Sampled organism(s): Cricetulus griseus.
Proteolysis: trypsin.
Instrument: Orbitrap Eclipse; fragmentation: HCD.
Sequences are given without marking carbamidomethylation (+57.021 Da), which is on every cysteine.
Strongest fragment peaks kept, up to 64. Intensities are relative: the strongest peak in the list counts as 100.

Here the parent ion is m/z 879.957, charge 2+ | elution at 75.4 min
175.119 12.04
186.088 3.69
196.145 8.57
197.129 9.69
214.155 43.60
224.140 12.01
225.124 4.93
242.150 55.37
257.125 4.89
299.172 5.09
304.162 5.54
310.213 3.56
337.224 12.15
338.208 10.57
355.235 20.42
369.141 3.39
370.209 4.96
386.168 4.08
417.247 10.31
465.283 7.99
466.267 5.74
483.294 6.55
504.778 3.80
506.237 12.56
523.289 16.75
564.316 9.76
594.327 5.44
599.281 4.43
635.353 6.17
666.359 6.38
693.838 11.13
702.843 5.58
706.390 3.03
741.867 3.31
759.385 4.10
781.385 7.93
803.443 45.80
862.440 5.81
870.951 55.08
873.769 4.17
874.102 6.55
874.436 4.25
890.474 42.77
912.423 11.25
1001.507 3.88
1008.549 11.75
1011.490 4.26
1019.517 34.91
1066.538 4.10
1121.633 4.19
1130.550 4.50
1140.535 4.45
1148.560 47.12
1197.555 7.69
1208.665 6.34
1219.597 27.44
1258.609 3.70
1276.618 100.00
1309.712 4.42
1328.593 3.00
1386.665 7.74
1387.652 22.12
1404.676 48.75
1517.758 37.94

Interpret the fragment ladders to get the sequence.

For precursor m/z 879.957 and charge 2+: neutral mass 1757.899 Da.

With water plus a proton (19.018) as the starting point, the y ladder from the C-terminus reads:
y1 175.119: +156.101 = R
y2 304.162: +129.043 = E
y3 417.247: +113.085 = L/I
y4 564.316: +147.069 = F
y5 635.353: +71.037 = A
y6 706.390: +71.037 = A
y7 803.443: +97.053 = P
y8 890.474: +87.031 = S
y9 1019.517: +129.043 = E
y10 1148.560: +129.043 = E
y11 1219.597: +71.037 = A
y12 1276.618: +57.021 = G
y13 1404.676: +128.058 = Q
y14 1517.758: +113.082 = L/I
Remaining mass between the last y ion and MH+: 241.15 = a gap (could be L/I + Q, in either order)

b ladder, read from the N-terminal end, beginning with a proton (1.007):
b2 242.150: +241.143 = a gap (could be L/I + Q, in either order)
b3 355.235: +113.085 = L/I
b4 483.294: +128.059 = Q

Reading, N- to C-terminus: (241.143 Da)LQGAEESPAAFLER (unresolved stretches are given as masses). Any L could be I.

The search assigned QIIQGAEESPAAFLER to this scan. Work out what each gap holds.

Gap 241.143 -> QI (241.143)
The whole peptide comes to 1757.895 Da, against 1757.899 measured.

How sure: 99%
Peak identities:
175.119 y(1)
304.162 y(2)
417.247 y(3)
564.316 y(4)
635.353 y(5)
706.390 y(6)
803.443 y(7)
890.474 y(8)
1019.517 y(9)
1148.560 y(10)
1219.597 y(11)
1276.618 y(12)
1404.676 y(13)
702.843 y(13)^2+
1517.758 y(14)
759.385 y(14)^2+
242.150 b(2)
355.235 b(3)
483.294 b(4)
1001.507 y(9)-18
1130.550 y(10)-18
1258.609 y(12)-18
1386.665 y(13)-18
1387.652 y(13)-17
693.838 y(13)-18^2+
224.140 b(2)-18
225.124 b(2)-17
337.224 b(3)-18
338.208 b(3)-17
465.283 b(4)-18
466.267 b(4)-17
523.289 b(5)-17
594.327 b(6)-17
214.155 a(2)
870.951 parent-18^2+
186.088 int QG
257.125 int QGA
299.172 int IQG
370.209 int IQGA
386.168 int QGAE